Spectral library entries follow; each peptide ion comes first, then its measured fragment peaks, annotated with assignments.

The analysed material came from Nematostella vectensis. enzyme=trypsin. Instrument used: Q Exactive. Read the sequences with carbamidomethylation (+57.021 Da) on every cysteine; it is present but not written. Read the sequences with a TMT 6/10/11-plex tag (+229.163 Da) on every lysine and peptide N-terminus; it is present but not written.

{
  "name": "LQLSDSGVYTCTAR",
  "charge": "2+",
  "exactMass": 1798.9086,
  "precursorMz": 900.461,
  "peak_mz": [230.169, 1014.464, 1642.780, 343.253, 471.311, 786.453, 175.118, 315.258, 1029.574, 1216.522, 930.505, 1641.785, 1457.664, 1329.606, 136.075, 584.395, 176.159, 1755.885, 1781.898, 1570.747, 1192.637, 188.159, 1129.491, 1624.763, 556.400, 927.431, 771.342, 443.316, 1001.580, 671.426, 158.092, 246.155, 1439.650, 1708.899, 1745.961, 490.205, 608.279, 133.043, 347.202, 140.047, 112.087, 229.129, 262.085, 330.176, 1293.687, 507.233, 400.229, 970.435, 456.752, 265.117, 360.279, 1275.674, 173.092, 754.313, 591.253, 116.070, 996.452, 229.166, 647.345, 157.108, 1597.767, 515.291, 714.469, 885.453],
  "rel": [100, 73, 62, 60, 60, 42, 41, 38, 33, 32, 27, 27, 26, 26, 20, 19, 16, 16, 15, 13, 13, 11, 11, 10, 10, 9, 9, 9, 9, 9, 8, 8, 8, 7, 7, 7, 7, 6, 6, 6, 6, 5, 5, 5, 5, 5, 5, 5, 5, 4, 4, 4, 4, 4, 4, 3, 3, 3, 3, 3, 3, 3, 3, 3],
  "ion": ["whole tag", "y9", "", "b1", "b2", "b5", "y1", "a1", "b8", "y11", "b7", "", "y13", "y12", "Y immonium", "b3", "", "", "", "", "b9", "", "y10", "", "a3", "y8", "y6", "a2", "a8", "b4", "y1-NH3", "y2", "y13-H2O", "", "", "y4-NH3", "y5", "C(cam) immonium", "y3", "", "R-NH3 immonium", "y2-NH3", "internal TC", "y3-NH3", "b10", "y4", "", "", "", "internal YT", "", "b10-H2O", "internal TA", "y6-NH3", "y5-NH3", "", "y9-H2O", "", "", "y1-H2O", "", "", "", ""]
}
Match confidence: very high